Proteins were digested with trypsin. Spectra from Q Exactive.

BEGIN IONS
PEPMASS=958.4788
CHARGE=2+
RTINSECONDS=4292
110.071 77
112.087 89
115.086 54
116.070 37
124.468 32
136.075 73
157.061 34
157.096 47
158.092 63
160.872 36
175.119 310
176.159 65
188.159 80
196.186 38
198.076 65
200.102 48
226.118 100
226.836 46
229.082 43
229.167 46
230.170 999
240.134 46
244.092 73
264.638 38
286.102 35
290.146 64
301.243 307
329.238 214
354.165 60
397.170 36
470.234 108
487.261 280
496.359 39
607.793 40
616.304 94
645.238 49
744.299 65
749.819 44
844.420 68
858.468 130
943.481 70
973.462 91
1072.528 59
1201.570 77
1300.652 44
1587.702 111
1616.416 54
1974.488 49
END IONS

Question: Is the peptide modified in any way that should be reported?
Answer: Yes, modified as follows: a TMT 6/10/11-plex tag on the N-terminus.

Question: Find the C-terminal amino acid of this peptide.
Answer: Arginine [R].

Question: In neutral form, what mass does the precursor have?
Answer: Result 1914.943 Da; calc: (m/z − 1.00728) × 2.

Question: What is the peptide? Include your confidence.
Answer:
1. [+229.1629]-VPSSDEEVVEEPQSR, 99%

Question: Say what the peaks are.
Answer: [(175.12, "y1+"), (487.26, "y4+"), (616.30, "y5+"), (943.48, "y8+"), (1201.57, "y10+"), (1587.70, "y14+"), (329.24, "b1+"), (844.42, "b6+"), (973.46, "b7+"), (1072.53, "b8+"), (1300.65, "b10+"), (158.09, "y1-NH3+"), (470.23, "y4-NH3+"), (301.24, "a1+"), (226.12, "internal-PQ"), (645.24, "internal-PSSDEE"), (112.09, "imm(R-NH3)"), (230.17, "whole tag")]

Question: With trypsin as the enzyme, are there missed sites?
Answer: Missed sites: 0.

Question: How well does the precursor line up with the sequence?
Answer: The m/z calculates to 958.4760, so the error is +3.0 ppm.

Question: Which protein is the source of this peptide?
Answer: 182 kDa tankyrase-1-binding protein (TNKS1BP1, Q9C0C2), residues 1618 to 1632.

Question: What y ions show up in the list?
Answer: y1, y4, y5, y8, y10 and y14.